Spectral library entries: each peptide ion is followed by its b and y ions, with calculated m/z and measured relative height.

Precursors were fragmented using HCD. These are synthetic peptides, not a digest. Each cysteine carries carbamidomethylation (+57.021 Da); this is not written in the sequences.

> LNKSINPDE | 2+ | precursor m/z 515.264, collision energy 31
148.060 18 y1
228.134 15 b2
263.087 11 y2
335.698 4 b6^2
356.229 7 b3
360.140 100 y3
384.224 4 b7^2
441.738 10 b8^2
443.261 12 b4
474.183 17 y4
556.345 9 b5
670.388 35 b6
802.394 20 y7
882.468 10 b8
916.437 20 y8

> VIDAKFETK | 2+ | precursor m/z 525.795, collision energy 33
147.113 37 y1
213.160 17 b2
248.160 25 y2
328.187 10 b3
362.205 9 y6^2
377.203 6 y3
399.224 3 b4
419.719 16 y7^2
476.261 22 y8^2
524.271 20 y4
652.366 11 y5
723.404 23 y6
803.430 9 b7
838.430 100 y7
904.477 5 b8
951.515 16 y8

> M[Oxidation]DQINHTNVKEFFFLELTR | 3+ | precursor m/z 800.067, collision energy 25
175.119 18 y1
263.070 16 b2
276.167 8 y2
389.251 12 y3
391.128 32 b3
485.706 10 b8^2
504.212 10 b4
518.293 26 y4
535.240 8 b9^2
599.288 10 b10^2
631.377 46 y5
663.809 88 b11^2
665.364 38 y10^2
714.898 8 y11^2
737.343 40 b12^2
771.919 14 y12^2
778.446 100 y6
810.877 32 b13^2
822.443 24 y13^2
884.412 24 b14^2
890.973 42 y14^2
925.514 96 y7
940.954 16 b15^2
947.994 72 y15^2
970.405 22 b8
1004.536 38 y16^2
1005.475 26 b16^2
1062.017 8 b17^2
1068.565 18 y17^2
1069.473 74 b9
1072.583 92 y8
1126.079 18 y18^2
1201.625 92 y9
1329.720 22 y10